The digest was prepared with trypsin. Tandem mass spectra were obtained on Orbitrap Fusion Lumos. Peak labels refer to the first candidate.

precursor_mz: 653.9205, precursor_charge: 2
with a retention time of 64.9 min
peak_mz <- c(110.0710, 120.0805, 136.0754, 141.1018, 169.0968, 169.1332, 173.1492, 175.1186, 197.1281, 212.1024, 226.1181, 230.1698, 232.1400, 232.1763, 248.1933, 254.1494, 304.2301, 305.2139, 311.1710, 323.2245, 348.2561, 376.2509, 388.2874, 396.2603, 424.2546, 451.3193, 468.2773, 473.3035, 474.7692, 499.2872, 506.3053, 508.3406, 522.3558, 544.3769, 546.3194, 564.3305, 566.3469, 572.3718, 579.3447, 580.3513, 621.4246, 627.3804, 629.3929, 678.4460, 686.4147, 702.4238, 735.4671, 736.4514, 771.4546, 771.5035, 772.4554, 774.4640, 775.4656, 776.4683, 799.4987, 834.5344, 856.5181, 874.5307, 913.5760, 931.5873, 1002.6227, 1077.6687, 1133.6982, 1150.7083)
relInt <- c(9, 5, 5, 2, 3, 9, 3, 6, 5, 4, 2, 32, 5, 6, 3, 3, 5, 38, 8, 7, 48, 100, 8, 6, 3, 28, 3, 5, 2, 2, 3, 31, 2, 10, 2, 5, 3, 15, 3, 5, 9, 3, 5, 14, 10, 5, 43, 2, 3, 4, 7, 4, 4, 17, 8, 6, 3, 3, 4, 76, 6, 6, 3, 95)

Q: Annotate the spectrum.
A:
451.32 y1
508.34 y2
621.42 y3
678.45 y4
735.47 y5
834.53 y6
931.59 y7
376.25 b1
473.30 b2
572.37 b3
629.39 b4
686.41 b5
799.50 b6
856.52 b7
348.26 a1
544.38 a3
771.50 a6
169.13 int(PV-28)
197.13 int(PV)
254.15 int(PVG)
311.17 int(PVGG)
424.25 int(PVGGL)
305.21 tag ion

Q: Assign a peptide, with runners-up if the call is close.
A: (tmtpro)-APVGGLGK(tmtpro)
Reliability: very high

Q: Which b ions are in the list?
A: b1, b2, b3, b4, b5, b6 and b7.